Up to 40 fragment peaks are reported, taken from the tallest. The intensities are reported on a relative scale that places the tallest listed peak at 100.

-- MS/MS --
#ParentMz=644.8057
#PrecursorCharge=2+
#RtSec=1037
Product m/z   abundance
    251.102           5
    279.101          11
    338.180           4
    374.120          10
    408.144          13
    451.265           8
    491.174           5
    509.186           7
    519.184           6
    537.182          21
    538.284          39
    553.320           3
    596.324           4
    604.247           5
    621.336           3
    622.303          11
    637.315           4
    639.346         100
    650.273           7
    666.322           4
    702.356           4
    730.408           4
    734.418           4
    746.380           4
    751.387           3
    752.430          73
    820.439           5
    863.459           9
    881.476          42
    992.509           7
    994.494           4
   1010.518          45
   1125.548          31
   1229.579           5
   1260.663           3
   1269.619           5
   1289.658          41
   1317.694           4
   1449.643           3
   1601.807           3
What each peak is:
338.180: y2
451.265: y3
639.346: y5
752.430: y6
881.476: y7
1010.518: y8
1125.548: y9
279.101: b2
408.144: b3
537.182: b4
650.273: b5
621.336: y5-H2O
734.418: y6-H2O
863.459: y7-H2O
992.509: y8-H2O
251.102: a2
509.186: a4
374.120: internal DEE
Match: YDEEITSLYR (very strong, 99%)
Modified residues: none
Chemical formula: C57H85N13O21
Calculated mass: 1287.5983 Da
Precursor error: -1.1 ppm
Matched intensity: 70%
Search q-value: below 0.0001
Neutral mass: 1287.597 Da
Residues whose order the peaks leave open: T6-S7, Y9-R10

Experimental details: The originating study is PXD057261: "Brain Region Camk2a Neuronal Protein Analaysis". The origin of the sample is Mus musculus. Proteins were digested with trypsin. The spectra were recorded on timsTOF Pro.